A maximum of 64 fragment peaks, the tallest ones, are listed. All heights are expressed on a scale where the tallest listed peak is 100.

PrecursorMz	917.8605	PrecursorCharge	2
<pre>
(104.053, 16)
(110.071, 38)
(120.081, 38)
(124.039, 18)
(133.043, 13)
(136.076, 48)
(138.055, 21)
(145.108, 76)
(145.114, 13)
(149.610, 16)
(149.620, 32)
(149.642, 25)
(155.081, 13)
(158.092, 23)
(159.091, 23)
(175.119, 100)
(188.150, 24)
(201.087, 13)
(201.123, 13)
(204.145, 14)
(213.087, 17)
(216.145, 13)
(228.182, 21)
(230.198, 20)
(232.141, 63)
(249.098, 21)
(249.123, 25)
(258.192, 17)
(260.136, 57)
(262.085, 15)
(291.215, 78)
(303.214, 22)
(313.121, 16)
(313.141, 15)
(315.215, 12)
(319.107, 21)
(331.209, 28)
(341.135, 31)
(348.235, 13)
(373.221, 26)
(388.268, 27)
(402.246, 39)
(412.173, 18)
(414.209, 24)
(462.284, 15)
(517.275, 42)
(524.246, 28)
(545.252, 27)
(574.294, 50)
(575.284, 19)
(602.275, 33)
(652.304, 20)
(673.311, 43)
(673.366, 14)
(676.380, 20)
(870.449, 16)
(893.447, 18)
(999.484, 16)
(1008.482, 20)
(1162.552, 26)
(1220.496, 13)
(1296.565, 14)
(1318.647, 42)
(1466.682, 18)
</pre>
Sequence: [iTRAQ4plex]-DPGMGAMGGMGGGMGGGM[Oxidation]F
ID confidence: 85%
Other possibilities: [iTRAQ4plex]-DPGMGAMGGMGGGM[Oxidation]GGGMF (prob. 5%)
Too few site-determining ions to place the modification firmly.
Mods: an iTRAQ 4-plex tag on the N-terminus and oxidation on M18
Molecular formula: C70[13C]3H115N20[15N]O24S5
Calculated mass: 1833.7098 Da
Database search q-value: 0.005
Protein: 60 kDa heat shock protein, mitochondrial (Hspd1, P63038)
Species: Mus musculus
Neutral mass: 1833.706 Da
Peak identities (top candidate): 104.053 -> immonium M; 120.081 -> immonium F; 145.108 -> tag ion; 232.141 -> a1; 249.123 -> y2-CH4SO; 260.136 -> b1; 313.121 -> y2; 414.209 -> b3; 545.252 -> b4; 602.275 -> b5; 673.311 -> b6; 1220.496 -> b13

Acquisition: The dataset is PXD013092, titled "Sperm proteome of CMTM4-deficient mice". The sample was prepared from Mus musculus. Sample conditions: material: sperm; itraq mix: Cmtm4 knockout and wild type. Digestion enzyme: trypsin. Instrument of acquisition: Q Exactive.